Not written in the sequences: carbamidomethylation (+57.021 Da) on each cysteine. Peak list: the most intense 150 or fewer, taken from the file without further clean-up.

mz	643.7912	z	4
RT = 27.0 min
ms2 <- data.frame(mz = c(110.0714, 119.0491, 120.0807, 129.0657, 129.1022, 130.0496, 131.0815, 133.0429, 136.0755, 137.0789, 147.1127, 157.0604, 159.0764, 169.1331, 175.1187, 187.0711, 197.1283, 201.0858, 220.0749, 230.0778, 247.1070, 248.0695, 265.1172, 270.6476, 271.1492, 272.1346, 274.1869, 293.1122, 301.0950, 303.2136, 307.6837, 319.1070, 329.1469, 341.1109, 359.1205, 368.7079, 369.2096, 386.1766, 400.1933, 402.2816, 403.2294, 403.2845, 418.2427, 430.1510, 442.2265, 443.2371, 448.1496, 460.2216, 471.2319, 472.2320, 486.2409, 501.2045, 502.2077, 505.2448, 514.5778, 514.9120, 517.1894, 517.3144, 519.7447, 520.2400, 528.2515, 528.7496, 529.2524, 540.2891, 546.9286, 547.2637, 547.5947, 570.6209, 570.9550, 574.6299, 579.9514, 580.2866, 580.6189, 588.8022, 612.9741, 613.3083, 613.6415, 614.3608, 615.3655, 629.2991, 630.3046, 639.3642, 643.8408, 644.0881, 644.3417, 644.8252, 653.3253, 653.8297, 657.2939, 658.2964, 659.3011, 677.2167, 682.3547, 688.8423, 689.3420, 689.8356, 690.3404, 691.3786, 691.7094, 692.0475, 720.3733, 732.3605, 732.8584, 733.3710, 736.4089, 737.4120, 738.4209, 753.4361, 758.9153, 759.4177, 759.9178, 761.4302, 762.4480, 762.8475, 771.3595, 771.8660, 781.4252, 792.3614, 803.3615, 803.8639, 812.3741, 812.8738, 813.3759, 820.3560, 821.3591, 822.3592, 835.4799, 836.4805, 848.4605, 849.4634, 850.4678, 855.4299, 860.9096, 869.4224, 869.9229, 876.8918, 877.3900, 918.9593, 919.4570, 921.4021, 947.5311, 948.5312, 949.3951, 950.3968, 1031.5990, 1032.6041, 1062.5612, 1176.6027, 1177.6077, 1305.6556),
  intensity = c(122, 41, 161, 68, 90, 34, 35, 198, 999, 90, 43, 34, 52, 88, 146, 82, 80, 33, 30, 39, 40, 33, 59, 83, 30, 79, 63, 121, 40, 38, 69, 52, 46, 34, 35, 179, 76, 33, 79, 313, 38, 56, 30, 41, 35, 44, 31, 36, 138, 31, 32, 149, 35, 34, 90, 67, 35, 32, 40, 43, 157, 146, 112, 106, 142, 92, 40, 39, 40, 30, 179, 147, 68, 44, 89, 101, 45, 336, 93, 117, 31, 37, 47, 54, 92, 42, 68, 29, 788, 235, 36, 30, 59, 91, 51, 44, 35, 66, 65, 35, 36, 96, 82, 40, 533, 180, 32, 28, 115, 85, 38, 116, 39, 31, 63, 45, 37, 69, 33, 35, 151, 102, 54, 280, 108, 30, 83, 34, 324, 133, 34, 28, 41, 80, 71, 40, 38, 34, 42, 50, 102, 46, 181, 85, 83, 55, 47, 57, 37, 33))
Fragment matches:
y1: 147.11
y2: 303.21
y3: 402.28
y5: 614.36
y5^2: 307.68
y6: 761.43
y7: 848.46
y8: 947.53
y9: 1062.56
y10: 1176.60
y10^2: 588.80
y11^2: 653.33
y12^2: 688.84
y13^2: 732.36
y14^2: 812.37
y15^2: 876.89
b2: 272.13
b3: 400.19
b4: 471.23
b5: 528.25
b6: 657.29
b6^2: 329.15
b7: 820.36
b8: 949.40
y1-H2O: 129.10
y14-H2O^2: 803.36
a4: 443.24
a6: 629.30
a7: 792.36
a8: 921.40
internal-AG: 129.07
internal-SA-CO: 131.08
internal-SA: 159.08
internal-GE: 187.07
internal-AE: 201.09
internal-CS-CO: 220.07
internal-ND: 230.08
internal-CS: 248.07
internal-EY-CO: 265.12
internal-EY: 293.11
internal-CSA-H2O: 301.10
internal-CSA: 319.11
internal-END-H2O: 341.11
internal-END: 359.12
internal-ECSA: 448.15
imm(F): 120.08
imm(C(cam)): 133.04
imm(Y): 136.08
imm(Y) iso1: 137.08
y3 iso1: 403.28
b4 iso1: 472.23
b5 iso1: 529.25
y5 iso1: 615.37
a6 iso1: 630.30
y11^2 iso1: 653.83
b6 iso1: 658.30
b6 iso2: 659.30
y12^2 iso1: 689.34
y13^2 iso1: 732.86
y14-H2O^2 iso1: 803.86
y14^2 iso1: 812.87
y14^2 iso2: 813.38
b7 iso1: 821.36
b7 iso2: 822.36
y7 iso1: 849.46
y7 iso2: 850.47
y15^2 iso1: 877.39
y8 iso1: 948.53
b8 iso1: 950.40
y10 iso1: 1177.61
Likeliest peptide: RDQAGEYECSAENDVSFPDVRK 0.99
Mods: only the fixed ones | Chemical formula: C106H162N32O41S | Intensity explained: 58% | Bonds covered: 19 of 21 | Protein's organism: Homo sapiens | Neutral mass: 2571.136 Da | Order taken from the database: R1-D2, P18-D19

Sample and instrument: Organism: Homo sapiens. Frag. method: HCD.